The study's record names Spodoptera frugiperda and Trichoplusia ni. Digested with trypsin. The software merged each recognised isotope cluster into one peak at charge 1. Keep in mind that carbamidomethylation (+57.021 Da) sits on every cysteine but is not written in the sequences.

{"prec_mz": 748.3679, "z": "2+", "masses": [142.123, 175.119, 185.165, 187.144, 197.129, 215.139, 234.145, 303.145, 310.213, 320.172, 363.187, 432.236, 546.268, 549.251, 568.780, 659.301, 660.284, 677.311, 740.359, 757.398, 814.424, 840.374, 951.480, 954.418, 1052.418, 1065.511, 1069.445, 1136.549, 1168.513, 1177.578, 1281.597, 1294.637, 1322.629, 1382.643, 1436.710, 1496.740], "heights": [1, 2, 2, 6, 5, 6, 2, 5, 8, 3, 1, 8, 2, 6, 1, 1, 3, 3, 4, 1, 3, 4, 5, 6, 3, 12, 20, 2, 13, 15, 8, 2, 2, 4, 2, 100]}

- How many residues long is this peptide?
  It has 13 residues.

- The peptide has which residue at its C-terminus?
  K = lysine.

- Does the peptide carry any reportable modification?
  No.

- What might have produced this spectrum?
  ITLVDNYQGEESK - 99%

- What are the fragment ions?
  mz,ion
234.15,y2
363.19,y3
549.25,y5
677.31,y6
840.37,y7
954.42,y8
1069.45,y9
1168.51,y10
1281.60,y11
1382.64,y12
215.14,b2
659.30,y6-H2O
660.28,y6-NH3
1052.42,y9-NH3
197.13,b2-H2O
310.21,b3-H2O
187.14,a2

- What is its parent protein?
  NFX1-type zinc finger-containing protein 1-like (LOC113498514, A0A7E5W1E6, Trichoplusia ni), residues 1096 to 1108.

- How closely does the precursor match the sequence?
  The m/z calculates to 748.3674, so the error is +0.7 ppm.

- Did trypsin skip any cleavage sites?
  None were missed.

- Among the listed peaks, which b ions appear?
  b2.